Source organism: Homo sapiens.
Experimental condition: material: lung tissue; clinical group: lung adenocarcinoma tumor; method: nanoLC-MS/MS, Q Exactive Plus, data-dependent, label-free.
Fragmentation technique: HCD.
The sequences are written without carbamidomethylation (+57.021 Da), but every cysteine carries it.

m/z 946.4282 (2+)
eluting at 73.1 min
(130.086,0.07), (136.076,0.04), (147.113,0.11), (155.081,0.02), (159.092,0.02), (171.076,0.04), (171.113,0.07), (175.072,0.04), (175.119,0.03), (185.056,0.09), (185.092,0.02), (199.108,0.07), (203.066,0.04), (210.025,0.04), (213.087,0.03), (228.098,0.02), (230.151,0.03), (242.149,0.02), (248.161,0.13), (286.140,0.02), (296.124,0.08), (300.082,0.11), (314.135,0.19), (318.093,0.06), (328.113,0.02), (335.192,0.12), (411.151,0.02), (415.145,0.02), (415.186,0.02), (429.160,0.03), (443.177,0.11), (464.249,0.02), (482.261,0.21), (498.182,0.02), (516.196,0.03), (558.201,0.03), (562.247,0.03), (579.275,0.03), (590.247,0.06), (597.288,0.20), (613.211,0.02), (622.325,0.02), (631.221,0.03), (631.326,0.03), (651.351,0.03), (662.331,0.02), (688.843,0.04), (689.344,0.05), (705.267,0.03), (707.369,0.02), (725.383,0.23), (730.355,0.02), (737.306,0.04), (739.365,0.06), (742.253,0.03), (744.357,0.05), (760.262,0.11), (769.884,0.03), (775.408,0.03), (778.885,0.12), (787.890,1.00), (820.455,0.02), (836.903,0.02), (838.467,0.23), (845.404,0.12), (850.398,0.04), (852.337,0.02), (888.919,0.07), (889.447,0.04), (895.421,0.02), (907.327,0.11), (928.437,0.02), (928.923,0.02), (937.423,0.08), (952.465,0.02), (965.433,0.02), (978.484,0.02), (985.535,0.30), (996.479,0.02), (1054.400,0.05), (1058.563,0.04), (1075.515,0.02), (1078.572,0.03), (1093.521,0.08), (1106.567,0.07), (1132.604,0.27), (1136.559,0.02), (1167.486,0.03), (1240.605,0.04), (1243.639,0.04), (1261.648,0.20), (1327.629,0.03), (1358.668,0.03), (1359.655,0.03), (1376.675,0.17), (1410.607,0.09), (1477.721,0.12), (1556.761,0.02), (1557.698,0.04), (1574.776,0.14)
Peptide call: N[+0.9840]SDPTDEFFLKDFSTK
Match confidence: secure, 99%
PTMs: deamidation on N1 | Molecular formula: C85H122N18O31 | Calculated mass: 1890.8523 Da | Matched intensity: 82% | Protein: Collagen alpha-3(VI) chain (COL6A3, P12111) | Neutral mass: 1890.842 Da | Residues whose order the peaks leave open: none
Identified fragments:
y(13)^2 787.89
y(8) 985.54
y(9) 1132.60
y(7) 838.47
y(6) 725.38
y(4) 482.26
y(5) 597.29
y(10) 1261.65
internal-DPT 314.14
y(11) 1376.68
y(13) 1574.78
y(2) 248.16
y(3) 335.19
y(12) 1477.72
y(13)-H2O^2 778.89
y(14)^2 845.40
b(7) 760.26
b(8) 907.33
b(3)-H2O 300.08
internal-PTDE 443.18
y(1) 147.11
b(2)-H2O 185.06
b(12) 1410.61
prec-H2O^2 937.42
internal-DPT-H2O 296.12
internal-PT-CO 171.11
y(15)^2 888.92
internal-PT 199.11
y(1)-NH3 130.09
y(12)^2 739.37
b(3) 318.09
internal-PTDEF 590.25
b(9) 1054.40
y(11)^2 M+1 689.34
b(2) 203.07
y(11)^2 688.84
y(10)-H2O 1243.64
a(2) 175.07
b(7)-H2O 742.25
b(6) 631.22
b(10) 1167.49
y(10)^2 631.33
y(2)-H2O 230.15
internal-DP 213.09
y(11)-H2O 1358.67
y(5)-H2O 579.28
internal-DPTD 429.16
y(11)-NH3 1359.66
b(5) 516.20
b(4) 415.15
b(5)-H2O 498.18
internal-DP-CO 185.09
b(6)-H2O 613.21
y(12)-H2O^2 730.36
y(13)-H2O 1556.76
y(6)-H2O 707.37
y(10)-H2O^2 622.33
y(4)-H2O 464.25
y(7)-H2O 820.46